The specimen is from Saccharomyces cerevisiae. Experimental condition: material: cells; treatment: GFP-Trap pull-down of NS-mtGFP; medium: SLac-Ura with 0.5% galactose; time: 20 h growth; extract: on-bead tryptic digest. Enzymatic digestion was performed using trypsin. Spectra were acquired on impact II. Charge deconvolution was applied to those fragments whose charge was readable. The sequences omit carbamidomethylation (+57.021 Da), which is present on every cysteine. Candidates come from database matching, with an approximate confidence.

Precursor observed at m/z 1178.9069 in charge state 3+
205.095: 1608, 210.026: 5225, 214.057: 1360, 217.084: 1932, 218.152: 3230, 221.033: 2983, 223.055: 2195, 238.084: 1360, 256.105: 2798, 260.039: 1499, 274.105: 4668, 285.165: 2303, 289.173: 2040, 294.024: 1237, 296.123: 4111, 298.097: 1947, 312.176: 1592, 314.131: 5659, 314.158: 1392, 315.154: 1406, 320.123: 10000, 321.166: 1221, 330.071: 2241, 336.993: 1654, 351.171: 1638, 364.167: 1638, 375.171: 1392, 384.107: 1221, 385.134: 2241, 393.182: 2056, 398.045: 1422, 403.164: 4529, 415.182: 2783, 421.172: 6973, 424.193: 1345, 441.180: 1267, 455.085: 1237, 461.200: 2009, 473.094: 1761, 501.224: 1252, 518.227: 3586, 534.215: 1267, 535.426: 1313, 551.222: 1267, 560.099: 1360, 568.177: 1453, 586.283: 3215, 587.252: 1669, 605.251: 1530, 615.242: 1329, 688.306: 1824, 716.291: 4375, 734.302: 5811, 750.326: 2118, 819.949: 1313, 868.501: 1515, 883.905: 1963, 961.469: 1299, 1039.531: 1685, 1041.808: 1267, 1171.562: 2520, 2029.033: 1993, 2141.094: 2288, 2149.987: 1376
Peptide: FGDTPSEPSDTLFLGNLSFNADRDAIFELFAK [very likely, 90%]
Mods: none
Calculated monoisotopic mass: 3533.6991 Da
Error: -0.1 ppm
Matched intensity: 35%
Bond coverage: 8 of 31
Protein match: Nuclear localization sequence-binding protein (NSR1, P27476)
Position in protein: 258-289
Neutral mass: 3533.699 Da
Fragment matches:
b2 205.095
y2 218.152
int(GDT) 274.105
b3 320.123
b4-H2O 403.164
int(TPSE) 415.182
b4 421.172
b5 518.227
b6-H2O 587.252
b6 605.251
b7-H2O 716.291
b7 734.302
y19 2141.094